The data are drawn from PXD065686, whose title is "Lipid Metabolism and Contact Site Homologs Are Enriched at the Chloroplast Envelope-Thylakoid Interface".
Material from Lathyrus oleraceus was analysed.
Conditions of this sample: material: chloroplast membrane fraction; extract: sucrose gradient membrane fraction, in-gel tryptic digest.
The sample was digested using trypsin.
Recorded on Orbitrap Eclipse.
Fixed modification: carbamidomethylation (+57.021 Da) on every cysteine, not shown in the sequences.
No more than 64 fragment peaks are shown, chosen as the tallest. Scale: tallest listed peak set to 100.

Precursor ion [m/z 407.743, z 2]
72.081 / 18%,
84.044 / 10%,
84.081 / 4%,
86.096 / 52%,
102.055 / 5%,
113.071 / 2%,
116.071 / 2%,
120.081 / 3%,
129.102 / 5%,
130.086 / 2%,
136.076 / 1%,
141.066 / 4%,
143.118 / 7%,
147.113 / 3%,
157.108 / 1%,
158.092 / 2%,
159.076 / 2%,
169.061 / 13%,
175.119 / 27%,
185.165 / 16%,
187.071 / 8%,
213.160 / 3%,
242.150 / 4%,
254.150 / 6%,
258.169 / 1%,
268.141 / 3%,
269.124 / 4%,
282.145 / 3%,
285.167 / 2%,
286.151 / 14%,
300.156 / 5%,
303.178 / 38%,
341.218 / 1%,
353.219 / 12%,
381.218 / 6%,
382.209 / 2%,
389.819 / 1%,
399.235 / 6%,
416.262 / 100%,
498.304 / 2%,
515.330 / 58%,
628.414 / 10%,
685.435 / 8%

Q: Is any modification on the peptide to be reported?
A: None to report.

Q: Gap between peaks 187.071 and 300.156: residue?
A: The spacing comes out at 113.085. That corresponds to leucine or isoleucine (L/I), residue mass 113.084.

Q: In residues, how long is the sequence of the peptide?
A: Its length is 7 residues.

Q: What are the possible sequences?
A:
- EGLVIQR (99%)

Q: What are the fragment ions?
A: 175.119 y1; 303.178 y2; 416.262 y3; 515.330 y4; 258.169 y4(2+); 628.414 y5; 685.435 y6; 187.071 b2; 300.156 b3; 157.108 y1-18; 158.092 y1-17; 285.167 y2-18; 286.151 y2-17; 498.304 y4-17; 169.061 b2-18; 282.145 b3-18; 381.218 b4-18; 102.055 a1; 159.076 a2; 185.165 int LV-28; 213.160 int LV; 242.150 int IQ; 341.218 int VIQ; 72.081 immonium V; 84.044 immonium E-18; 86.096 immonium L/I

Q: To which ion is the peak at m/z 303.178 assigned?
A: The signal at m/z 303.178 is annotated y2: the last 2 residues (QR), charge 1+.

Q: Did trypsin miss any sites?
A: No missed cleavages.